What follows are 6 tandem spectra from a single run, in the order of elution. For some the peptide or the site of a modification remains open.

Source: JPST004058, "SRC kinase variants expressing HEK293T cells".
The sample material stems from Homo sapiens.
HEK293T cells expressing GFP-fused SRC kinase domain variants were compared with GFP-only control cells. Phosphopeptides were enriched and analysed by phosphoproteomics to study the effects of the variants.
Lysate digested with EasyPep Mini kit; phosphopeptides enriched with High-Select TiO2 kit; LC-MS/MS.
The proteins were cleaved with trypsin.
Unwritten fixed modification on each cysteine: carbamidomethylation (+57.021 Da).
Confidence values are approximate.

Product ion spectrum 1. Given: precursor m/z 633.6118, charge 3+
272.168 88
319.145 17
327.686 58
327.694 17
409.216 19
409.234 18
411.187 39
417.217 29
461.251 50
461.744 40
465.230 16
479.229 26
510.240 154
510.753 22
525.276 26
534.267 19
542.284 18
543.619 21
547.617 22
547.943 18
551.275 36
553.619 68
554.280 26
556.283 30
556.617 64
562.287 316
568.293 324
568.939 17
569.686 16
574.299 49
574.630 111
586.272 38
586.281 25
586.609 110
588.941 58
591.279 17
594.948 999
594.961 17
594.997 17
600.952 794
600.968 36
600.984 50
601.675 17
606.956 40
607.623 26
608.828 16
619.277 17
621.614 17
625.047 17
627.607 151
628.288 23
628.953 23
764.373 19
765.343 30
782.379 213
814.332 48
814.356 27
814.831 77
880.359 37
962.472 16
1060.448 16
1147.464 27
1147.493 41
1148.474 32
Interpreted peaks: 272.17 [y2 +PR], 327.69 [y5 2+ +PER], 411.19 [y6 2+ +S(+79.97)], 510.24 [y8 2+ +PT], 525.28 [b5], 880.36 [b8 +TSS(+79.97)], 814.33 [b14 2+], 461.25 [y8-H3PO4 2+], 814.83 [y14-NH3 2+], 782.38 [b8-H3PO4], 1060.45 [b10-H2O], 1147.46 [b11-H3PO4], 765.34 [b14-H3PO4 2+], 600.95 [precursor-H3PO4 3+], 627.61 [precursor-H2O 3+], 1148.47 [b11-H3PO4 isotope]
Candidates:
* RPAEATSS(+79.97)PTS(+79.97)PERPR, probability 0.75
* RPAEAT(+79.97)SSPTS(+79.97)PERPR, probability 0.05
Localization is not certain.

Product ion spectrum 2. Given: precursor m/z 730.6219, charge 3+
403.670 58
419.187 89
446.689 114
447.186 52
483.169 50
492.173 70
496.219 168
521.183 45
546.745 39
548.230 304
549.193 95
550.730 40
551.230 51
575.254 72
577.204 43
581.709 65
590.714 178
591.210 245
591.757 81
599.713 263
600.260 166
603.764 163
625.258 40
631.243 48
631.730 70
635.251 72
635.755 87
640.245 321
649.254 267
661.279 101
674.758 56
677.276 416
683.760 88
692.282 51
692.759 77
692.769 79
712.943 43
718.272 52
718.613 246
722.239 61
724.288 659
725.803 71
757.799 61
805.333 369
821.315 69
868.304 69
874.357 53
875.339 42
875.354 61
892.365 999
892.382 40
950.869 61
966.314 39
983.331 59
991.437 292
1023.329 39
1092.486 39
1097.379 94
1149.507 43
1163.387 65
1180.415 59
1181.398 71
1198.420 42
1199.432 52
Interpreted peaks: -
Candidates: none found

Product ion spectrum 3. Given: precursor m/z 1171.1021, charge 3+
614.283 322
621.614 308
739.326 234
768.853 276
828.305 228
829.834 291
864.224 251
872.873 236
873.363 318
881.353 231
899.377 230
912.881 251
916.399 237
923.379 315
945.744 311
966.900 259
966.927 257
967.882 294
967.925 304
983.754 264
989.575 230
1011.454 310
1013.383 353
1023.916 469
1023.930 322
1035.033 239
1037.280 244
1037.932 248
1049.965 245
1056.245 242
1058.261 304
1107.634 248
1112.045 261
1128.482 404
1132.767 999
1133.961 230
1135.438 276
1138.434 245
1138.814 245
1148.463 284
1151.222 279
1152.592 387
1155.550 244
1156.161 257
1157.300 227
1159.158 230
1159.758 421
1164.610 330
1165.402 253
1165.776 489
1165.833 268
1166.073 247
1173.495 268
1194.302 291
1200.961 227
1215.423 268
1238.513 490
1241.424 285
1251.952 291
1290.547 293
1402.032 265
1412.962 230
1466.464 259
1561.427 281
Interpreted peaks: 739.33 [y7], 1013.38 [y9 +NC], 872.87 [y16 2+], 923.38 [y17 2+ +T], 966.90 [y18 2+ +S], 1023.92 [y19 2+ +N], 1238.51 [y23 2+], 864.22 [b7], 881.35 [y8-H2O], 1138.43 [precursor-H3PO4 3+], 1165.40 [precursor-NH3 3+]
Candidates:
* SESDY(+79.97)SDGDNDSINSTSNSNDTINCSSESSSR, probability 0.60
* SES(+79.97)DYSDGDNDSINSTSNSNDTINCSSESSSR, probability 0.10
* SESDYS(+79.97)DGDNDSINSTSNSNDTINCSSESSSR, probability 0.10
* S(+79.97)ESDYSDGDNDSINSTSNSNDTINCSSESSSR, probability 0.10
Localization is not certain.

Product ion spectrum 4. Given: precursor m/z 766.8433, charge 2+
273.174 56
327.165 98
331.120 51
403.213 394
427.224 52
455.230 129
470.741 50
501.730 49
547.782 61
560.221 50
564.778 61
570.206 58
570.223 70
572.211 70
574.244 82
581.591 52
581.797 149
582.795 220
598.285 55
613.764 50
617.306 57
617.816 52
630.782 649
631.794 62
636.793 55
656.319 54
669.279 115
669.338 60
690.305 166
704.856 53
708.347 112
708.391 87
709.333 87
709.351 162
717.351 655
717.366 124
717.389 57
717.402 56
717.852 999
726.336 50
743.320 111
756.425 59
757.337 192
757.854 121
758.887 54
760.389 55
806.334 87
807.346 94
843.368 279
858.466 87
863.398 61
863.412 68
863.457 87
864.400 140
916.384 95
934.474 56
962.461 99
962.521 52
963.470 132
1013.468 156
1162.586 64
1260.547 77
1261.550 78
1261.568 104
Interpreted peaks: 843.37 [y7], 1013.47 [y9 +GI], 636.79 [y12 2+ +STA], 690.31 [b7], 858.47 [y8-H3PO4], 717.85 [precursor-H3PO4 2+]
Candidates:
* MESTAGITTTTS(+79.97)PR, probability 0.60
* MESTAGITTT(+79.97)TSPR, probability 0.10
* MESTAGITTTT(+79.97)SPR, probability 0.10
* MESTAGITT(+79.97)TTSPR, probability 0.05
Localization is not certain.

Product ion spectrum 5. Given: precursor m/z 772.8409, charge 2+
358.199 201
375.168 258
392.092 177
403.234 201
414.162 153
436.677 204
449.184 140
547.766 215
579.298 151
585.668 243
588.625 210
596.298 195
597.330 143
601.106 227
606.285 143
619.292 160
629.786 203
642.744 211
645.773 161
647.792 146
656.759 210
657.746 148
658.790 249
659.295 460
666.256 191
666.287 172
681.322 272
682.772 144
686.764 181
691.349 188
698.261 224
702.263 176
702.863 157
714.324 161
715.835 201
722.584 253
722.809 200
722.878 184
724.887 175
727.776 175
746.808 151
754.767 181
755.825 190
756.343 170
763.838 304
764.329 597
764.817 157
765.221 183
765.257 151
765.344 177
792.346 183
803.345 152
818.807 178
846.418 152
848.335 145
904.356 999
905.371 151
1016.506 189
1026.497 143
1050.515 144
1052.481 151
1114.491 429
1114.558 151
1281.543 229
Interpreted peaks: 403.23 [y3 +VER], 904.36 [y7], 1114.49 [y9 +PL], 629.79 [y11 2+ +SG], 1016.51 [y9-H3PO4], 414.16 [b5-NH3], 681.32 [b8-NH3], 763.84 [precursor-H2O 2+], 764.33 [precursor-NH3 2+]
Candidates:
* QTGSGPLGNS(+79.97)YVER, probability 0.60
* QTGSGPLGNSY(+79.97)VER, probability 0.30
Localization is not certain.

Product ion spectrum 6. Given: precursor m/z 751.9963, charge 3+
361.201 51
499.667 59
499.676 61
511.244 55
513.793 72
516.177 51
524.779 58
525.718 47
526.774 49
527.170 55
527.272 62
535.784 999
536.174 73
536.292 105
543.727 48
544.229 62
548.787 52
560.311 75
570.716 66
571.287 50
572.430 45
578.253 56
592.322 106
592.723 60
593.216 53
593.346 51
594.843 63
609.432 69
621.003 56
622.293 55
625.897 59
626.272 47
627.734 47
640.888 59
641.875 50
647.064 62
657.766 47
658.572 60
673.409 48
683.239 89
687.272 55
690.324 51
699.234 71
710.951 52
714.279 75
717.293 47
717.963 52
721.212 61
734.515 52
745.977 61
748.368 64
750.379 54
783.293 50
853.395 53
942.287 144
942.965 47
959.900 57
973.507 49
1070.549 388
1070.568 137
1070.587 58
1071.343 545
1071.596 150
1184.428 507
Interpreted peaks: 560.31 [y5], 673.41 [y6 +I], 973.51 [y9 +DGQ], 1070.57 [y10 +P], 535.78 [y10 2+], 592.32 [y11 2+ +I], 942.29 [b7], 1071.34 [b8 +E], 536.17 [b8 2+], 1184.43 [b9 +I], 592.72 [b9 2+], 526.77 [y10-H2O 2+], 527.27 [y10-NH3 2+], 527.17 [b8-H2O 2+], 543.73 [b9-H3PO4 2+], 544.23 [b9-H3PO4 2+ isotope]
Candidates:
* RDSS(+79.97)DDWEIPDGQITVGQR, probability 0.50
* RDS(+79.97)SDDWEIPDGQITVGQR, probability 0.40
Localization is not certain.